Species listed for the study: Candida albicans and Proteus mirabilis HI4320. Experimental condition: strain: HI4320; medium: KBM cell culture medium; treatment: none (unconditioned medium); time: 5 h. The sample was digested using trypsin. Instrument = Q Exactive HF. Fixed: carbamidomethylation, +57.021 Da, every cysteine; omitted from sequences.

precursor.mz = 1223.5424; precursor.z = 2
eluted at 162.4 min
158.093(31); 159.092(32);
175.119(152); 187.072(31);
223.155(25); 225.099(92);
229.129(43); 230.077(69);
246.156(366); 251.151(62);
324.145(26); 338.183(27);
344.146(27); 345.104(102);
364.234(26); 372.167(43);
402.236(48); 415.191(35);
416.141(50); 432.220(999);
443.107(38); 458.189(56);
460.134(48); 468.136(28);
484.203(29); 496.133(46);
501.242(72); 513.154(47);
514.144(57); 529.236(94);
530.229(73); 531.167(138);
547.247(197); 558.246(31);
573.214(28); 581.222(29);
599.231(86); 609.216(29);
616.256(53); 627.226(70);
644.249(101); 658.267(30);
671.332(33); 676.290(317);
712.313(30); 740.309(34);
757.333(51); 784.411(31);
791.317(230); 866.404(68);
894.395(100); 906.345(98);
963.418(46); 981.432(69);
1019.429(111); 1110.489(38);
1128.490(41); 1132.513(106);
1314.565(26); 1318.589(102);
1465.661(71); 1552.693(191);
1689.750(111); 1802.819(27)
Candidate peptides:
  ADNDDLLHSFWLLDDEN(deam)GEAR [0.99]
Mods: deamidation on N17; Monoisotopic mass: 2445.0721 Da; Mass error: -0.7 ppm; From protein: Autonomous glycyl radical cofactor (grcA, B4F057); Precursor neutral mass: 2445.070 Da
Peak labels: y1-NH3 = 158.093, immonium W = 159.092, y1 = 175.119, b2 = 187.072, LH-CO internal = 223.155, HS internal = 225.099, y2-NH3 = 229.129, DN internal = 230.077, y2 = 246.156, LH internal = 251.151, LHS internal = 338.183, DDL internal = 344.146, DND internal = 345.104, LLH internal = 364.234, HSF internal = 372.167, y4-NH3 = 415.191, b4 = 416.141, y4 = 432.220, NDDL internal = 458.189, DNDD internal = 460.134, b5-H2O = 513.154, b5-NH3 = 514.144, y5-H2O = 529.236, b5 = 531.167, y5 = 547.247, y10-NH3^2+ = 558.246, a6 = 616.256, b6-NH3 = 627.226, b6 = 644.249, y6 = 676.290, b7-NH3 = 740.309, b7 = 757.333, y7 = 791.317, a8 = 866.404, b8 = 894.395, y8 = 906.345, b9-H2O = 963.418, b9 = 981.432, y9 = 1019.429, b10-H2O = 1110.489, b10 = 1128.490, y10 = 1132.513, b11 = 1314.565, y11 = 1318.589, y12 = 1465.661, y13 = 1552.693, y14 = 1689.750